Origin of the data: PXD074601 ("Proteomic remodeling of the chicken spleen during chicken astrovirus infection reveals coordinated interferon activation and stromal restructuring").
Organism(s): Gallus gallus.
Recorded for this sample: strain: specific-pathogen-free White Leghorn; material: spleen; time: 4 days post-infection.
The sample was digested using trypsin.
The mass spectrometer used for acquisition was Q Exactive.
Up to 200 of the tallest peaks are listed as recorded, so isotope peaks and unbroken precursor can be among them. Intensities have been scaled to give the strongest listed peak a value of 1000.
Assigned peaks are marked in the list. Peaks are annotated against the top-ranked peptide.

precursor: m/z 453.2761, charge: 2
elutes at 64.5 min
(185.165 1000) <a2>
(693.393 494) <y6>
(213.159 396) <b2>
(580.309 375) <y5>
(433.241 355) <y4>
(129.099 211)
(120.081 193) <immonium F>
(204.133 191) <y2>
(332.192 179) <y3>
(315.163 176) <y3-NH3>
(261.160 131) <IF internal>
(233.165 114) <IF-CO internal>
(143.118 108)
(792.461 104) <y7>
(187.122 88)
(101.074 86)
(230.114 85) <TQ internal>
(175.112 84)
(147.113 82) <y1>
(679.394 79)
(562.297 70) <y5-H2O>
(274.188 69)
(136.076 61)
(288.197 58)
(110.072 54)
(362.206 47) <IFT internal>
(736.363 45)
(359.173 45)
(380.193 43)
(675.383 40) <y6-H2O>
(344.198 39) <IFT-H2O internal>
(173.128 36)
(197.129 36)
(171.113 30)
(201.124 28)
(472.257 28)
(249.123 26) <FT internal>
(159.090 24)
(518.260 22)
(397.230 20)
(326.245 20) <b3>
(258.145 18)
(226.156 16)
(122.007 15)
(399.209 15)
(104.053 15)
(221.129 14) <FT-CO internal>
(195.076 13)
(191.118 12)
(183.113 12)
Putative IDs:
1) IVIFTQGK	0.99
Elemental formula: C43H72N10O11; Calculated monoisotopic mass: 904.5382 Da; Precursor error: -0.6 ppm; Intensity explained: 75%; Bonds covered: 7 of 7; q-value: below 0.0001; Taxon: Gallus gallus; Observed mass: 904.538 Da; Order taken from the database: none